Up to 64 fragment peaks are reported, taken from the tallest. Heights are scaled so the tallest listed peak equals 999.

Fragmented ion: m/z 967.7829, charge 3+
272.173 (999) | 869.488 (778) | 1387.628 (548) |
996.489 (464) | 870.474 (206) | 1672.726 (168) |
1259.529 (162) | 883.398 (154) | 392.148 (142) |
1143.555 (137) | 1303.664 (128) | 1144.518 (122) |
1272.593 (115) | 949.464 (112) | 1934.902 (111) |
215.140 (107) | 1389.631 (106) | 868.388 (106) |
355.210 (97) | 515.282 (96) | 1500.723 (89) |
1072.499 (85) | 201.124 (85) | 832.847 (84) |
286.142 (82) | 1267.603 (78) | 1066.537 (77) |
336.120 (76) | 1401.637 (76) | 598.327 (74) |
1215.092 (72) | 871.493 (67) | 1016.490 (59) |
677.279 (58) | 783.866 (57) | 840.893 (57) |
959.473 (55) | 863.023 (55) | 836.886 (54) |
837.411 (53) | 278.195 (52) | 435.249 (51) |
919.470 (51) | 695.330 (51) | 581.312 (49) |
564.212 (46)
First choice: KPPEADMNIFEDIGDYVPSTTKT(ph)PR
Estimated probability: 95%
Mods: phosphorylation on T23; Chemical formula: C124H194N31O45PS; Calculated mass: 2900.3303 Da; Precursor error: -1.2 ppm; Matched intensity: 68%; Cleavages seen: 11 of 24; Source protein: Protein Red (IK, Q13123); Location: 310-334; Species: Homo sapiens; Stretches of unproven order: K1-N8, G14-D15, S19-T23, P24-R25
Fragment annotation: y2+ 272.173; y8-H3PO4+ 869.488; b12+ 1387.628; b9+ 996.489; b8+ 883.398; FED internal 392.148; b10+ 1143.555; y12-H3PO4+ 1303.664; b11+ 1272.593; y8-H2O+ 949.464; b17+ 1934.902; y3-H3PO4+ 355.210; PSTTK internal 515.282; b13+ 1500.723; DIG internal 286.142; y9+ 1066.537; GDY internal 336.120; y12+ 1401.637; b18++ 1016.490; b15++ 836.886; y8-H3PO4++ 435.249

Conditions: The biological source of the sample is Homo sapiens. Digestion protease: trypsin. Which instrument? Q Exactive HF-X. Processing: isotope clusters collapsed and converted to charge 1; other peaks left as measured.